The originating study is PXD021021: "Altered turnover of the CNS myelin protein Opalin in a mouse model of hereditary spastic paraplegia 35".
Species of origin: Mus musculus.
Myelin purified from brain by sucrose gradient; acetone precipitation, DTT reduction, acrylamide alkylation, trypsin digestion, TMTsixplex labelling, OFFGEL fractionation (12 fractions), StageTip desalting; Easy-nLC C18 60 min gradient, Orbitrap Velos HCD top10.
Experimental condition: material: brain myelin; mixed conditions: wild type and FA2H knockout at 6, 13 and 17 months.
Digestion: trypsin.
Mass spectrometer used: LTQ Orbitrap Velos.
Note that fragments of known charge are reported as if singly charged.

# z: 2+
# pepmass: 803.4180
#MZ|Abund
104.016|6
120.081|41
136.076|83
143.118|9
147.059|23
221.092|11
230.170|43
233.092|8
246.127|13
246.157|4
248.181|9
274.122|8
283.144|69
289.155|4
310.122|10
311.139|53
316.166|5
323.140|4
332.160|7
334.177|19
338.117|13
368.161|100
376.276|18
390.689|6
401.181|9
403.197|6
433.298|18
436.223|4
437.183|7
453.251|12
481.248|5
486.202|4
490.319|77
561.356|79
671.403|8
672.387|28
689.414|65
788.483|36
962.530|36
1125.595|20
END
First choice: FYGLYC[+71.0371]VQAGGK[+229.1629]
Match confidence: almost certain, 99%
Elemental formula: C72[13C]4H113N16[15N]O19S
Mass error: -0.6 ppm
Intensity explained: 88%
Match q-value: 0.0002
Protein's organism: Mus musculus
Precursor neutral mass: 1604.821 Da
Stretches of unproven order: F1-Y2
Peak labels: y1 376.276 | y2 433.298 | y3 490.319 | y4 561.356 | y5 689.414 | y6 788.483 | y7 962.530 | y8 1125.595 | b2 311.139 | b3 368.161 | b4 481.248 | y5-NH3 672.387 | a2 283.144 | a4 453.251 | internal YG 221.092 | internal C[+71.0371]V-CO 246.127 | internal C[+71.0371]V 274.122 | internal YC[+71.0371]-CO 310.122 | internal YGL 334.177 | internal YC[+71.0371] 338.117 | internal YC[+71.0371]V 437.183 | F immonium 120.081 | Y immonium 136.076 | intact tag 230.170